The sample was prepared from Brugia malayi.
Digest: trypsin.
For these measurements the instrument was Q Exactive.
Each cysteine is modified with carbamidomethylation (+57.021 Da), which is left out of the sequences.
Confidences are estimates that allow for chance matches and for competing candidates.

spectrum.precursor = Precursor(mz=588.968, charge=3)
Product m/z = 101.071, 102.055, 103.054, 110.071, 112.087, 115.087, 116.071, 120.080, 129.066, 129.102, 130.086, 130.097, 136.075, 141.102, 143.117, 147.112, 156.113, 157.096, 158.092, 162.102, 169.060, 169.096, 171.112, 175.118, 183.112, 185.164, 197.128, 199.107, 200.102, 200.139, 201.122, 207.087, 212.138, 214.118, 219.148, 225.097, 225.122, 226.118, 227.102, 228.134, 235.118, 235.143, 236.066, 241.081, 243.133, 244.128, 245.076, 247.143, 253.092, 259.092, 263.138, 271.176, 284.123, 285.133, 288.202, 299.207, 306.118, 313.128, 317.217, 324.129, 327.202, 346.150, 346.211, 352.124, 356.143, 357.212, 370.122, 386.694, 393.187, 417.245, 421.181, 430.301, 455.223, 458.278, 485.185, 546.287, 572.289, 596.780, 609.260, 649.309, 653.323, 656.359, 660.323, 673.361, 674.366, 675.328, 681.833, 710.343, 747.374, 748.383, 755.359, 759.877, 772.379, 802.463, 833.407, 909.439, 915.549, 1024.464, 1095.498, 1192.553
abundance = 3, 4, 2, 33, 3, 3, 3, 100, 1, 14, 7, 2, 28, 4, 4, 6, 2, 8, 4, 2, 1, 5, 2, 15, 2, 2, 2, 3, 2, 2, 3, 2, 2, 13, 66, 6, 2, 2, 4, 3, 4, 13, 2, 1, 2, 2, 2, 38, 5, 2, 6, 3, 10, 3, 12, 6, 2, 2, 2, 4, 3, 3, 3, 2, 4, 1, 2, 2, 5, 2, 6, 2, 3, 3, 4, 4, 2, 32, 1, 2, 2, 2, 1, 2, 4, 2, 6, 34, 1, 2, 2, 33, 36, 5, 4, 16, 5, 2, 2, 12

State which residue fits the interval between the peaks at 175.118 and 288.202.
Gap 113.084: leucine or isoleucine (L/I), residue mass 113.084.

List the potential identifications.
VFVGGLPADHPEEELR (99%)

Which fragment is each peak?
- y1+, 175.118
- y2+, 288.202
- y3+, 417.245
- y4+, 546.287
- y5+, 675.328
- y6+, 772.379
- y6++, 386.694
- y7+, 909.439
- y7++, 455.223
- y8+, 1024.464
- y9+, 1095.498
- y10+, 1192.553
- y10++, 596.780
- y11++, 653.323
- y12++, 681.833
- y13++, 710.343
- y14++, 759.877
- y15++, 833.407
- b2+, 247.143
- b3+, 346.211
- y1-NH3+, 158.092
- y2-NH3+, 271.176
- y6-NH3+, 755.359
- a2+, 219.148
- internal VG-CO, 129.102
- internal PA-CO, 141.102
- internal GL-CO, 143.117
- internal VG, 157.096
- internal PA, 169.096
- internal GL, 171.112
- internal PE-CO, 199.107
- internal VGG, 214.118
- internal DH-CO, 225.097
- internal EL-H2O, 225.122
- internal PE, 227.102
- internal GGL, 228.134
- internal HP, 235.118
- internal EE-H2O, 241.081
- internal EL, 243.133
- internal DH, 253.092
- internal EE, 259.092
- internal PAD, 284.123
- internal ADH, 324.129
- internal VGGL, 327.202
- internal PEE, 356.143
- internal PADH, 421.181
- internal PEEE, 485.185
- imm(E), 102.055
- imm(H), 110.071
- imm(R-NH3), 112.087
- imm(F), 120.080

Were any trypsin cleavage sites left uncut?
None were missed.

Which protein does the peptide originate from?
BMA-SQD-1 (bma-sqd-1, A0A0K0JQX1), residues 121 to 136.